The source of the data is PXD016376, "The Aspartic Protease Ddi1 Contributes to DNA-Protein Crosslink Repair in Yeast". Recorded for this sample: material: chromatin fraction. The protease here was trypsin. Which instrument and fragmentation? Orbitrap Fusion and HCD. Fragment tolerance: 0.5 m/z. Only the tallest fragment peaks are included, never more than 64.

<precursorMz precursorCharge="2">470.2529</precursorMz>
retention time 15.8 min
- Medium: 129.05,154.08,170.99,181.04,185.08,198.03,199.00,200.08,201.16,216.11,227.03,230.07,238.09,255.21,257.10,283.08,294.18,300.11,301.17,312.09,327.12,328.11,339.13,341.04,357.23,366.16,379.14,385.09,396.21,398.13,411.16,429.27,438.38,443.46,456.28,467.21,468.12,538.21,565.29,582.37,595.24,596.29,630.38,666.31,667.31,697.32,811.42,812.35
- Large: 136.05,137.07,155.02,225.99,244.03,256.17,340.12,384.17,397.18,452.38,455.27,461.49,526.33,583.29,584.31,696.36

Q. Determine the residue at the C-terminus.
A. Lysine, written K.

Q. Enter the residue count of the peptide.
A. The peptide has 10 residues.

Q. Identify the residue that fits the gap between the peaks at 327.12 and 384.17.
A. The difference is 57.05, which corresponds to glycine (G), residue mass 57.02.

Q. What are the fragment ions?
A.
y1 +K[+8.0142] 155.02
y2 +T 256.17
y3 +A 327.12
y4 +G 384.17
y5 +A 455.27
y6 +A 526.33
y7 +G 583.29
y8 +L 696.36
y9 +D 811.42
b2 +QD 244.03
b3 +L 357.23
y1-18 137.07
y4-18 366.16
y7-18 565.29
b2-18 225.99
b3-18 339.13
b3-17 340.12
b4-18 396.21
b4-17 397.18
b5-18 467.21
b5-17 468.12
b6-18 538.21
b7-18 595.24
b8-18 666.31
a2 216.11
parent-18^2 461.49
y4 isotope 385.09
b4-17 isotope 398.13
y5 isotope 456.28
y7 isotope 584.31
y8 isotope 697.32
y9 isotope 812.35

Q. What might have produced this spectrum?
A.
1. QDLGAAGATK[+8.0142] (secure)

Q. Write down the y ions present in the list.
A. y1, y2, y3, y4, y5, y6, y7, y8 and y9.